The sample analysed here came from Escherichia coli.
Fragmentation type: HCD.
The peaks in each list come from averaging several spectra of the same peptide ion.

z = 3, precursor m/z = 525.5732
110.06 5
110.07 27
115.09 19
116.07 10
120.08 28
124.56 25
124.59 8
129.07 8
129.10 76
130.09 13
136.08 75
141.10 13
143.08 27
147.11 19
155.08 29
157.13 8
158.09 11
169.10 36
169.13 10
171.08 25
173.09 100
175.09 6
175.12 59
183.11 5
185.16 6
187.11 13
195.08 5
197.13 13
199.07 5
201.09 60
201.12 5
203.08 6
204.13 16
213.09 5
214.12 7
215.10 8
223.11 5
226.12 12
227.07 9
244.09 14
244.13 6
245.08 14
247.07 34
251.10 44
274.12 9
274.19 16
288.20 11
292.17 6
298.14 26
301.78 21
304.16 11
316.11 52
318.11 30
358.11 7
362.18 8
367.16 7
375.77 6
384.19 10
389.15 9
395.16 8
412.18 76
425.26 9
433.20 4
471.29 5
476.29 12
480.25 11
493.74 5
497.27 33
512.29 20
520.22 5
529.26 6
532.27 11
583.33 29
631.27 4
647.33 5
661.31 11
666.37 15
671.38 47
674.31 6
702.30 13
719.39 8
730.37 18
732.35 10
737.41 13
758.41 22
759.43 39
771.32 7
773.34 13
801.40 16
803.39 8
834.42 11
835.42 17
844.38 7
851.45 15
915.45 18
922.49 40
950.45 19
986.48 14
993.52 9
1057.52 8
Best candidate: AEDMAAANAM[+15.9949]ASHLR (0.99)
Modified residues: oxidation on M10 | Molecular formula: C62H103N21O23S2 | Theoretical neutral mass: 1573.6977 Da | Backbone bonds with an ion: 12 of 14 | Protein: Cysteine--tRNA ligase (cysS, P21888) | Location: 371-385 | Protein's organism: Escherichia coli | Residues whose order the peaks leave open: A1-E2, M4-A5
Marked peaks: imm. H (110.07) | y1-NH3 (158.09) | a2 (173.09) | y1 (175.12) | b2 (201.09) | int. AAA (214.12) | int. MAA (274.12) | y2 (288.20) | y5 2+ (292.17) | b3 (316.11) | int. DMA (318.11) | int. DMAA (389.15) | y3 (425.26) | y9 2+ (493.74) | y10-CH4SO 2+ (497.27) | y4 (512.29) | y10 2+ (529.26) | y5 (583.33) | y6-CH4SO (666.37) | y6 (730.37) | y7-CH4SO (737.41) | y7 (801.40) | y8-CH4SO (851.45) | y8 (915.45) | y9-CH4SO (922.49) | y9 (986.48) | y10-CH4SO (993.52) | y10 (1057.52)